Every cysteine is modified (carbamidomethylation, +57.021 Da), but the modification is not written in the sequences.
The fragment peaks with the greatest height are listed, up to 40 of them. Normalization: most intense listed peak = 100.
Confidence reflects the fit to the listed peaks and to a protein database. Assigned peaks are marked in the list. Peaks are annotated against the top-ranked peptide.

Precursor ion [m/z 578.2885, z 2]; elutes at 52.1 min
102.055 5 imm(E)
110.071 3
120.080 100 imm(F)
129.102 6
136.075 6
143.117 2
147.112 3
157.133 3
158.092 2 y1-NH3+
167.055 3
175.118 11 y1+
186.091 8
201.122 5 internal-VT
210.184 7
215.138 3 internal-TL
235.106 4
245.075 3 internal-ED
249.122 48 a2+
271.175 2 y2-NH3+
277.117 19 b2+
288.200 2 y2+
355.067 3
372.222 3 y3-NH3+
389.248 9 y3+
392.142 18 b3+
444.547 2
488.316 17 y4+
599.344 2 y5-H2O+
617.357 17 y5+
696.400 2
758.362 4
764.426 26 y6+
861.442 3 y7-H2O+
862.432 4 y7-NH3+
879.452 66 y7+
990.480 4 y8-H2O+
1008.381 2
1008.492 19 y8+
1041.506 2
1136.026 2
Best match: FEDFEVTLR, 0.99
Modifications: none; Monoisotopic mass: 1154.5608 Da; Precursor mass error: +1.4 ppm; Bond coverage: 8 of 8; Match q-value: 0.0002; Protein: Uncharacterized protein LOC116301420 (LOC116301420, A0A6P8IHN5); Protein positions: 1095-1103; Measured neutral mass: 1154.562 Da; Order not shown by the fragments: none

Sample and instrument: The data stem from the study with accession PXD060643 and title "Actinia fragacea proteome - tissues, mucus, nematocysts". Species: Actinia fragacea. The sample: extract: SDT buffer protein extract, trypsin digest. Cleaved with trypsin. The spectra were recorded on Q Exactive HF.